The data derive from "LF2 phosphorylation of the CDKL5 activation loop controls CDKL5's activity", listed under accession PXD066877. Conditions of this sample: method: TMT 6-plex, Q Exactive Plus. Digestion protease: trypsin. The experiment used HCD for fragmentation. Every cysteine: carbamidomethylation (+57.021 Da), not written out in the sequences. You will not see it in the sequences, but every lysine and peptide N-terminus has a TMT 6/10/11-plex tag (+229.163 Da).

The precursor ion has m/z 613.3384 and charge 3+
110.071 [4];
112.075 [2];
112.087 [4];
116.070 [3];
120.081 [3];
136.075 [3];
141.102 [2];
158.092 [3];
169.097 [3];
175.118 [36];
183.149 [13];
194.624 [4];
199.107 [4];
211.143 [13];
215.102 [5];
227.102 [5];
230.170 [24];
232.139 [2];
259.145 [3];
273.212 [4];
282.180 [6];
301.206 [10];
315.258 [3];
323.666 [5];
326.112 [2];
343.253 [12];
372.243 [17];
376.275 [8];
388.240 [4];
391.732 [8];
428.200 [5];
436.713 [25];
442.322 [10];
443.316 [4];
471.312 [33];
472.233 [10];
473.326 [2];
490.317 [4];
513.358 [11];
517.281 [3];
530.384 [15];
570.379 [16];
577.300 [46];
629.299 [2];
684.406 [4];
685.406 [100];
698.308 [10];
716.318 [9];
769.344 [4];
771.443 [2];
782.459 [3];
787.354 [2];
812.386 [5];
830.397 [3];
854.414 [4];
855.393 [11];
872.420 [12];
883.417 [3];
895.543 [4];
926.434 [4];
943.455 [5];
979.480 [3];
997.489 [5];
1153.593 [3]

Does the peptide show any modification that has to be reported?
No.

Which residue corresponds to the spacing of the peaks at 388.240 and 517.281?
A residue mass of 129.043, that of glutamate (E), matches the observed gap of 129.041.

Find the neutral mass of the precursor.
Subtract 1.00728 from the m/z and multiply the result by 3: 1836.993 Da.

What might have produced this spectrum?
  AAVVDPLAPEEEGRR | 0.99

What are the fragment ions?
ion	m/z
b5	685.41
y10^2+	577.30
y1	175.12
b3	471.31
y7^2+	436.71
intact tag	230.17
b2	372.24
b4	570.38
int. PL-CO	183.15
int. PL	211.14
y7	872.42
y7-NH3	855.39
y8^2+	472.23
int. PEEEGR	698.31
b1	301.21
int. PLA	282.18
int. VD	215.10
y7-NH3^2+	428.20
int. PE	227.10
y5^2+	323.67
y8	943.46
imm. R-NH3	112.09
y8-NH3	926.43
a1	273.21
int. PE-CO	199.11
y3^2+	194.62
a3	443.32
b7	895.54
y7-H2O	854.41
y3	388.24
b6	782.46
y4^2+	259.15
y10	1153.59
y4	517.28
y1-NH3	158.09
int. AP	169.10
int. AP-CO	141.10
y5-NH3	629.30